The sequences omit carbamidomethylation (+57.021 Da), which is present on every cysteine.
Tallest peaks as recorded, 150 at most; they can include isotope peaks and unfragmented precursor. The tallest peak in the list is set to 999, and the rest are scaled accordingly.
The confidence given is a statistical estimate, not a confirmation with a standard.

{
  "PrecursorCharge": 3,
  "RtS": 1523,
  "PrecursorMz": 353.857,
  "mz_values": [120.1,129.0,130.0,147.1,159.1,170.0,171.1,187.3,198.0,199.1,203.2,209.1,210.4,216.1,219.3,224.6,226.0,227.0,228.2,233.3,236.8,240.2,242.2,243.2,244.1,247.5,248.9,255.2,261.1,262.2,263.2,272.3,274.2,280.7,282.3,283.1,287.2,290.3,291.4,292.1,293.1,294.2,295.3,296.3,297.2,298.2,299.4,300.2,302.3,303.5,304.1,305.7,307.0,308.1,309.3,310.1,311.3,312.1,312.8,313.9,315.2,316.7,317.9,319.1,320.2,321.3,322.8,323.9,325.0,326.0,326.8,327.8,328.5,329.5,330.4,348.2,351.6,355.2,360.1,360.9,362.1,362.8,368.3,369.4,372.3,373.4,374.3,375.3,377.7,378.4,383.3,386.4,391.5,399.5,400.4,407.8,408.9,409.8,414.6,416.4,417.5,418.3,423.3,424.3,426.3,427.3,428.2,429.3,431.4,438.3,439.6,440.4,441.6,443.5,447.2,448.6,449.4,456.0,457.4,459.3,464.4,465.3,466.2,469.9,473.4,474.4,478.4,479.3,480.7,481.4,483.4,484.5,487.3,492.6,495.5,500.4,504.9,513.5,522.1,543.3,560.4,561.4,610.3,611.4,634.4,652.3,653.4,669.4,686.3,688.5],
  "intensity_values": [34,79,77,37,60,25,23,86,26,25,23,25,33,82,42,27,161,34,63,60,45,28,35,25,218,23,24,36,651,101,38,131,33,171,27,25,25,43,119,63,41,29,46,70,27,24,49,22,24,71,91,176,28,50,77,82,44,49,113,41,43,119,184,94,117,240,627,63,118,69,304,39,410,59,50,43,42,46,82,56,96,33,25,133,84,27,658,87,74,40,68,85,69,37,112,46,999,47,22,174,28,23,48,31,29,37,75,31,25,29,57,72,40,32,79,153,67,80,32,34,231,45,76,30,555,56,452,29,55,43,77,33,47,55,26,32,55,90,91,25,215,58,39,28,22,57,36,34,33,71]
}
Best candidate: NEKQWINK
Estimated confidence: near certain, 99%
Close rivals: n/a
Modified residues: none
Elemental formula: C47H74N14O14
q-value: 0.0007
Order not fixed by the main ion series: N7-K8
Fragment ions:
mz,ion
261.1,y(2)
374.3,y(3)
560.4,y(4)
280.7,y(4)++
408.9,y(6)++
473.4,y(7)++
244.1,b(2)
372.3,b(3)
686.3,b(5)
400.4,b(6)++
226.0,b(2)-H2O
216.1,a(2)
373.4,b(3) iso1
375.3,y(3) iso1
561.4,y(4) iso1

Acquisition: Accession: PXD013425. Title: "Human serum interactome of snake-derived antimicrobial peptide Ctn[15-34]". Species of origin: Homo sapiens. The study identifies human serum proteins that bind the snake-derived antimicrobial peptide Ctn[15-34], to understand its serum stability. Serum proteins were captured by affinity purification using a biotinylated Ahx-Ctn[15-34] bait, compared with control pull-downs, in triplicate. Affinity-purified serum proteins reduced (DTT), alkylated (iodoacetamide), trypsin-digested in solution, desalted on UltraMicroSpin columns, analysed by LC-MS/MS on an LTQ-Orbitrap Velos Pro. Recorded for this sample: material: serum; extract: affinity purification. The enzyme used for digestion was trypsin. How were the spectra acquired? On LTQ Orbitrap Velos, using CID. Fragments were measured at unit resolution, so match them within 0.5 m/z.